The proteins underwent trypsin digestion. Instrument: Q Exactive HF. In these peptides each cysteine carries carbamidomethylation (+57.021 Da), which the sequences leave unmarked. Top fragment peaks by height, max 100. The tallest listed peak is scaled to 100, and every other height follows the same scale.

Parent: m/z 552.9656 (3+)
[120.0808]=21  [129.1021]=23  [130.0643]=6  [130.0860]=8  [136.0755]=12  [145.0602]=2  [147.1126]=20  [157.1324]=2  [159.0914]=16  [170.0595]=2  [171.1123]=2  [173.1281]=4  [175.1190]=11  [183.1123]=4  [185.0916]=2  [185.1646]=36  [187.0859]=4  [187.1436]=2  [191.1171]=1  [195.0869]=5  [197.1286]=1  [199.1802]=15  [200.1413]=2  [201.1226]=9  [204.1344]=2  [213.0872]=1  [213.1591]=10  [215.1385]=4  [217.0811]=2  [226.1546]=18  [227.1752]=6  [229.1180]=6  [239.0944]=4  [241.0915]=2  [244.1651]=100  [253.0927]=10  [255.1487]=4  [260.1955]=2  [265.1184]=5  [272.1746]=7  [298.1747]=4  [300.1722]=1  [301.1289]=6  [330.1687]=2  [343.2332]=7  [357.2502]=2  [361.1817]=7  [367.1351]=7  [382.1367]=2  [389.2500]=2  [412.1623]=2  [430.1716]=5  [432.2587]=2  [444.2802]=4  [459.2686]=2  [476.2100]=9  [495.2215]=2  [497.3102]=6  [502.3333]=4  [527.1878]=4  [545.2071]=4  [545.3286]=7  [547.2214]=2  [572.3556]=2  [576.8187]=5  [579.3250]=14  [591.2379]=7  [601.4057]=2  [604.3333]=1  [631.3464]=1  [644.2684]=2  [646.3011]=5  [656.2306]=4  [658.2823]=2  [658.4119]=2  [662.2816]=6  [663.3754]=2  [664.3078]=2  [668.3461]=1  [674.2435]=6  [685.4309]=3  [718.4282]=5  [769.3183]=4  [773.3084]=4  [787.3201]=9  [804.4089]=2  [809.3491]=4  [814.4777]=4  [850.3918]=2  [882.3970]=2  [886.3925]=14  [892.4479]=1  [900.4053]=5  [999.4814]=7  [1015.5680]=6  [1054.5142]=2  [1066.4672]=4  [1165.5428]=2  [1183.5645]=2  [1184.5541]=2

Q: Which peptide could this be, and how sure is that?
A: IVEYHDELITTVPK - 0.99

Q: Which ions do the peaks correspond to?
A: 129.1021 [y1-H2O], 130.0860 [y1-NH3], 136.0755 [immonium Y], 147.1126 [y1], 185.1646 [a2], 213.1591 [b2], 226.1546 [y2-H2O], 244.1651 [y2], 298.1747 [internal TVP], 343.2332 [y3], 382.1367 [internal HDE], 412.1623 [internal EYH-H2O], 430.1716 [internal EYH], 444.2802 [y4], 495.2215 [internal HDEL], 545.3286 [y5], 576.8187 [y10^2], 658.4119 [y6], 886.3925 [b7], 999.4814 [b8], 1015.5680 [y9]

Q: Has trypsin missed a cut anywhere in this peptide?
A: No missed cleavages.

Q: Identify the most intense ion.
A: It is y2 at m/z 244.1651: the last 2 residues (PK), charge 1+.